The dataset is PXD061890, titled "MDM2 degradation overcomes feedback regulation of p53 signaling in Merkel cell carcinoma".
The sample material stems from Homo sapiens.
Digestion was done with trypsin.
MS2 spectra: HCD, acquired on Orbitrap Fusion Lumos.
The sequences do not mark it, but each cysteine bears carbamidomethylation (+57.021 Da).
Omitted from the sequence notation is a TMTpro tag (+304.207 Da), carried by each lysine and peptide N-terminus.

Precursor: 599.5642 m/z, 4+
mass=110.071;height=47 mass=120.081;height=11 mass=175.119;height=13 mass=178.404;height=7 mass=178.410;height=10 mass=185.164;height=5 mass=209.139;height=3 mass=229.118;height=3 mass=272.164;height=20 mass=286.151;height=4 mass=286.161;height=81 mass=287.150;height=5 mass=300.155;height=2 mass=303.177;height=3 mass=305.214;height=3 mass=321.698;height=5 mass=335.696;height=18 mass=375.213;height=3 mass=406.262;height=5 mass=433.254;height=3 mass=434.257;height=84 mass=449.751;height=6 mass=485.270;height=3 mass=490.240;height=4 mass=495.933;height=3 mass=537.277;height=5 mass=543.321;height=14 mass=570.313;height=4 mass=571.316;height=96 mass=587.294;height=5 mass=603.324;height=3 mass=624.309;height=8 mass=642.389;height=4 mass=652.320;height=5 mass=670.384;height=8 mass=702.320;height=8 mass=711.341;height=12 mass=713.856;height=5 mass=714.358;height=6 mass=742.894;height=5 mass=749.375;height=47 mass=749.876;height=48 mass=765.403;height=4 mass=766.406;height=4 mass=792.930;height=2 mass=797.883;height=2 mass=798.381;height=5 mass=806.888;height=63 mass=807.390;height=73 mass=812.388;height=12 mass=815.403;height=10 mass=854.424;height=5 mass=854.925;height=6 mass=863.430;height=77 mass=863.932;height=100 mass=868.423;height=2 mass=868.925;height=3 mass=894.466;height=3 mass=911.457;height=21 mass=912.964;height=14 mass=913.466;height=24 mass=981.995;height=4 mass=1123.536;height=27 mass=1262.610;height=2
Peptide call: EHVIDAFRPDVTSSSFQR 99%
Error: +1.0 ppm; Share of listed intensity explained: 89%; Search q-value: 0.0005; Taxon: Homo sapiens
Peak labels:
175.119,y1
303.177,y2
537.277,y4
624.309,y5
711.341,y6
812.388,y7
911.457,y8
1123.536,y10
713.856,y12^2+
749.375,y13^2+
806.888,y14^2+
863.430,y15^2+
912.964,y16^2+
434.257,b1
571.316,b2
286.161,b2^2+
670.384,b3
335.696,b3^2+
449.751,b5^2+
485.270,b6^2+
742.894,b10^2+
286.151,y2-NH3
1262.610,y11-NH3
797.883,y14-H2O^2+
798.381,y14-NH3^2+
854.424,y15-H2O^2+
854.925,y15-NH3^2+
406.262,a1
543.321,a2
642.389,a3
229.118,int(ID)
300.155,int(IDA)
375.213,int(AFR)
490.240,int(DAFR)
110.071,immonium H
120.081,immonium F
305.214,cleaved tag
714.358,y12^2+ 13C
749.876,y13^2+ 13C
807.390,y14^2+ 13C
863.932,y15^2+ 13C
913.466,y16^2+ 13C